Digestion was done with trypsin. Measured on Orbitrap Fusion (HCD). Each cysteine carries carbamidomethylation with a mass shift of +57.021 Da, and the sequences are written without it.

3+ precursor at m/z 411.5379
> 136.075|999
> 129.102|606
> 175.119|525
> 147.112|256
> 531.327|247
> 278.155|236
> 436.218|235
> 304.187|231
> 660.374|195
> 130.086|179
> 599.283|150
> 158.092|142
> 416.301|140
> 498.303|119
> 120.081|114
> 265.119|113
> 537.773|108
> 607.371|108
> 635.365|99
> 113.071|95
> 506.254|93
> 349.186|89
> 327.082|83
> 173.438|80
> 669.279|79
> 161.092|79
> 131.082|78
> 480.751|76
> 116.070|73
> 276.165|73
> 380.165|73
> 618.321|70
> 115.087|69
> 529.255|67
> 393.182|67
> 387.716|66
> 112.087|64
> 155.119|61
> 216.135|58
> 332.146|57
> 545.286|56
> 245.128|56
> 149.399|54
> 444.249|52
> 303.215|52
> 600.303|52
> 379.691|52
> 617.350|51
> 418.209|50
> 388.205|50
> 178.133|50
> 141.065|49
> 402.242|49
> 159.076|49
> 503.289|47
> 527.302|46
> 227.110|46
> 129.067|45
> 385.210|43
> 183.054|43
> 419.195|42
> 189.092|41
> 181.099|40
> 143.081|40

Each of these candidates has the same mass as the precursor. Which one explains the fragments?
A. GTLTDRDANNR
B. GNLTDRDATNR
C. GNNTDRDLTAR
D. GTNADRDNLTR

Answer: D (GTNADRDNLTR).

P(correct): 99%
Matched peaks: y1 (175.119) | y2 (276.165) | y4 (503.289) | y5 (618.321) | y6++ (387.716) | y8++ (480.751) | y9++ (537.773) | b2 (159.076) | y1-NH3 (158.092) | y5-H2O (600.303) | y7-H2O++ (436.218) | y9-NH3++ (529.255) | b2-H2O (141.065) | a2 (131.082) | a3 (245.128) | immonium R-NH3 (112.087)